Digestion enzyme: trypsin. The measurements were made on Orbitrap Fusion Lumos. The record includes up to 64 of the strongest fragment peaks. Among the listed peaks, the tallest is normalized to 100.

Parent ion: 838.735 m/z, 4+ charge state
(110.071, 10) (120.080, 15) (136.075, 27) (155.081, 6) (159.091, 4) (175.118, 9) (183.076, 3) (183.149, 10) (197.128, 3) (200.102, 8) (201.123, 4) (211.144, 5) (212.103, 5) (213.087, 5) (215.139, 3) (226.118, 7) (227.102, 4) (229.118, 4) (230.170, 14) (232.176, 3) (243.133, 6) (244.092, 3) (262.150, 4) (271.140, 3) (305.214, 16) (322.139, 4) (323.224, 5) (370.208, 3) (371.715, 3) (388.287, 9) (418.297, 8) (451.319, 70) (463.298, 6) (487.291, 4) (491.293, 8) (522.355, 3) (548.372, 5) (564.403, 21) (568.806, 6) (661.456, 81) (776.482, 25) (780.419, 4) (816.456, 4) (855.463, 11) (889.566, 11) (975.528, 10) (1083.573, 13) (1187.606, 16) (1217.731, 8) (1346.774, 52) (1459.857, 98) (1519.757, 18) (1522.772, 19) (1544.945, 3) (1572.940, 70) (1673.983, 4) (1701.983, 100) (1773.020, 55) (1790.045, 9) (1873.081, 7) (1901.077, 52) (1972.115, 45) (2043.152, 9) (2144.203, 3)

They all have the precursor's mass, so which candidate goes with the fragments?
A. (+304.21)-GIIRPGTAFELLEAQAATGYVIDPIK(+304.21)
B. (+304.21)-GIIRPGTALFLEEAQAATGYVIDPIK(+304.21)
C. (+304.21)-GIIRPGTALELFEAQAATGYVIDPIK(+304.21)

The answer is A. b and y ions matched to peaks: 15 for A, 12 for B and 12 for C.

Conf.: secure
Marked peaks: b13 at 1701.983, b11 at 1459.857, y3 at 661.456, b12 at 1572.940, y1 at 451.319, b14 at 1773.020, b15 at 1901.077, b10 at 1346.774, b16 at 1972.115, immonium Y at 136.075, y4 at 776.482, y2 at 564.403, intact tag at 305.214, immonium F at 120.080, y5 at 889.566, PI-CO internal at 183.149, b17 at 2043.152, AQ internal at 200.102, b9 at 1217.731, a15 at 1873.081, EL internal at 243.133, PG internal at 155.081, PI internal at 211.144, DP internal at 213.087, a13 at 1673.983, ID-CO internal at 201.123, TGY internal at 322.139, ID internal at 229.118, EL-CO internal at 215.139, b18 at 2144.203, AQA internal at 271.140, a12 at 1544.945